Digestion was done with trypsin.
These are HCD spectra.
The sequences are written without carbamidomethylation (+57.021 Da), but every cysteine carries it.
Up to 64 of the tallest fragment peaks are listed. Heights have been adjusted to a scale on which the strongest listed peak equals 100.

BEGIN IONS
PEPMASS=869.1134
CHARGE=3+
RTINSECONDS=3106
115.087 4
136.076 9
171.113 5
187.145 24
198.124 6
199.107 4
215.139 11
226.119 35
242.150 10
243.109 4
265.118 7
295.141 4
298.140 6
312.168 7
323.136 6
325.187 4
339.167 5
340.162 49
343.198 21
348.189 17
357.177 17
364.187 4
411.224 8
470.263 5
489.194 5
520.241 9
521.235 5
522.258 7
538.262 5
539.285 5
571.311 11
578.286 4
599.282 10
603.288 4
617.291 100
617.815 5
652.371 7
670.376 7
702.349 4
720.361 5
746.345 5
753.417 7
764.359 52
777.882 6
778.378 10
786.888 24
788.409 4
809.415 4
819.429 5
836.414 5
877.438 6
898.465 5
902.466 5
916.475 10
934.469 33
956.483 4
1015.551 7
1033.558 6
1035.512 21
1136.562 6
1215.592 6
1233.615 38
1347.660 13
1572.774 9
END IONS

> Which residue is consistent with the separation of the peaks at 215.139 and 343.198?
Taking the difference yields 128.059, in agreement with glutamine (Q), residue mass 128.059.

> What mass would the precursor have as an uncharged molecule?
Mass (neutral) 2604.318 Da, computed as (m/z − 1.00728) × 3.

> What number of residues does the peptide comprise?
The peptide is 25 residues long.

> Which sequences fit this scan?
TIQLN(deam)VTYVPQNPTTGIFPGDGSGK [high]

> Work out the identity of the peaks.
617.291 (y7), 764.359 (y8), 340.162 (internal PQN), 1233.615 (y13), 226.119 (internal PQ), 934.469 (y10), 187.145 (a2), 786.888 (y16^2), 1035.512 (y11), 343.198 (b3), 348.189 (y4), 357.177 (internal QLN(deam)), 1347.660 (y14), 215.139 (b2), 571.311 (b5), 599.282 (y7-18), 778.378 (y16-17^2), 916.475 (b8-18), 242.150 (internal IQ), 136.076 (Imm-Y), 1572.774 (y16), 520.241 (y6), 652.371 (b6-18), 670.376 (b6), 1015.551 (b9-18), 265.118 (internal TY), 753.417 (b7-18), 1136.562 (y12), 877.438 (y9), 198.124 (internal PQ-28), 777.882 (y16-18^2), 1033.558 (b9), 470.263 (internal IQLN(deam)), 746.345 (y8-18), 171.113 (internal GI), 538.262 (internal PQNPT), 199.107 (internal PT), 325.187 (b3-18), 364.187 (internal VTY), 243.109 (internal QN)

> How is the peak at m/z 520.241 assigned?
It is y6 at m/z 520.241: the last 6 residues (GDGSGK), charge 1+.

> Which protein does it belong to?
Myeloid cell surface antigen CD33 (CD33, P20138), residues 226 to 250.

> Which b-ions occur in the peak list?
b2, b3, b5, b6 and b9.